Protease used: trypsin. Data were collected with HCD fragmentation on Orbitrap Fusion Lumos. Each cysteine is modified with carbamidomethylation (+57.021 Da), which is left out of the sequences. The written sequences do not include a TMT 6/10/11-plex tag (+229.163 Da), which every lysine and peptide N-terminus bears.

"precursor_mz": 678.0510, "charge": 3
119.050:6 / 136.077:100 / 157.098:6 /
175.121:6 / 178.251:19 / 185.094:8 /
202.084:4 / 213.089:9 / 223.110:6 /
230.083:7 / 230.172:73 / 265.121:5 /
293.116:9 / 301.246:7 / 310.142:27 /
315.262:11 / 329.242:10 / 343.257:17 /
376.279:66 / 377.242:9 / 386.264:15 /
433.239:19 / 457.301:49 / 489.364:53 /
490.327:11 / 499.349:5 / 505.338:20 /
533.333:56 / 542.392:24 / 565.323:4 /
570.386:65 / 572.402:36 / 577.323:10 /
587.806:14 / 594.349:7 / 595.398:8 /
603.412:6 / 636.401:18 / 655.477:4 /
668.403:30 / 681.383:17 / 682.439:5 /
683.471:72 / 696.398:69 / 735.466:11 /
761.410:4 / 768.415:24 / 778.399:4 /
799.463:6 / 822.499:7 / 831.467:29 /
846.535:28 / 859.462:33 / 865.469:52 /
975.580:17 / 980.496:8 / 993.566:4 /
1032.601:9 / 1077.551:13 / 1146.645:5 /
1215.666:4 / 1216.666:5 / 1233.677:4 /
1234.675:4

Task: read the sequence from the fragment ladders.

The neutral mass is 2031.131 Da for the 3+ precursor at m/z 678.0510.

With water plus a proton (19.018) as the starting point, the y ladder from the C-terminus reads:
y1 376.279: +357.261 = K(+229.16)
y2 489.364: +113.085 = L/I
y3 636.401: +147.037 = M(+15.99)
y4 799.463: +163.062 = Y
Final y -> MH+: 1232.68 = a stretch of undetermined residues

b ladder from the N-terminus, baseline proton = 1.007:
b1 343.257: +342.250 = L/I with the terminal +229.16
b2 457.301: +114.044 = N
b3 570.386: +113.085 = L/I
b4 683.471: +113.085 = L/I
b5 846.535: +163.064 = Y
b6 975.580: +129.045 = E
b7 1032.601: +57.021 = G
b8 1146.645: +114.044 = N
b9 1233.677: +87.032 = S

The matched sequence, INILYEGNSYM(+15.99)LK, has a theoretical mass of 2031.112 Da. Telling L from I takes more than these masses.

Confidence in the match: confident, 99%
Fragment assignments: immonium Y = 136.077, internal NS = 202.084, tag ion = 230.172, internal YE-CO = 265.121, internal YE = 293.116, a1 = 315.262, b1 = 343.257, y1 = 376.279, b2 = 457.301, y2 = 489.364, a3 = 542.392, b3 = 570.386, y3-CH4SO = 572.402, y3 = 636.401, a4 = 655.477, b4 = 683.471, y4-CH4SO = 735.466, y4 = 799.463, y5-CH4SO = 822.499, b5 = 846.535, b6 = 975.580, y7-CH4SO = 993.566, b7 = 1032.601, b8 = 1146.645, b9-H2O = 1215.666, b9-H2O iso1 = 1216.666, b9 = 1233.677, b9 iso1 = 1234.675